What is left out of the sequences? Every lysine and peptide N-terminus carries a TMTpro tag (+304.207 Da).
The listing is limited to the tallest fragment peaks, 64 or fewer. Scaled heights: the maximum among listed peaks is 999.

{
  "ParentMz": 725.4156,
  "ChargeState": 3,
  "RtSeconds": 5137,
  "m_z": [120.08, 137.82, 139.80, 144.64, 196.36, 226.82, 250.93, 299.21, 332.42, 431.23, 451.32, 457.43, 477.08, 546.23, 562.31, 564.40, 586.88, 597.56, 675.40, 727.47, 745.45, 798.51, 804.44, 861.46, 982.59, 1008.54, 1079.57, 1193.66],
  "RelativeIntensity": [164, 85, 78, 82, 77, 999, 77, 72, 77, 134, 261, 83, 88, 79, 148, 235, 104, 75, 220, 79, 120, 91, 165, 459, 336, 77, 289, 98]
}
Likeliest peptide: GEALEGFAIPSAYIK - secure
Modifications: only the fixed ones | Molecular formula: C89[13C]14H162N18[15N]4O28 | Intensity explained: 52% | Bond coverage: 11 of 14 | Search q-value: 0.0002 | Protein: Component of the Tol biopolymer transport system (Bd2053, Q6MLF8) | Position in protein: 625-639 | Species: Bdellovibrio bacteriovorus | Precursor neutral mass: 2173.225 Da | Stretches of unproven order: G1-A3, P10-S11
Annotation:
120.08 immonium F
451.32 y1
562.31 b3
564.40 y2
675.40 b4
727.47 y3
798.51 y4
804.44 b5
861.46 b6
982.59 y6
1008.54 b7
1079.57 b8

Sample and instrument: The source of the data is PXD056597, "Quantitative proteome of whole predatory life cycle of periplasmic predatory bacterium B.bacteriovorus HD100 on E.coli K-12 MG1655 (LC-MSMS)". The sample is from Bdellovibrio bacteriovorus HD100. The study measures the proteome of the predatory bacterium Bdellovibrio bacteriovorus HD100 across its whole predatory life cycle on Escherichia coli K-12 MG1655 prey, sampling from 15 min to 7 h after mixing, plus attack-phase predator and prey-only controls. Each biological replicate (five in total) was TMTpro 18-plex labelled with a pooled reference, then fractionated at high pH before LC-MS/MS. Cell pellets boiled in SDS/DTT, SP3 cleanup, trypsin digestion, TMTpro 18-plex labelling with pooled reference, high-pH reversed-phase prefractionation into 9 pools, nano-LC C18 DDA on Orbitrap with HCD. The sample: strain: HD100 and K-12 MG1655; material: cell pellet; genotype: wild type; medium: Ca/HEPES buffer. Proteolytic enzyme: trypsin. Data were collected on Orbitrap Fusion Lumos.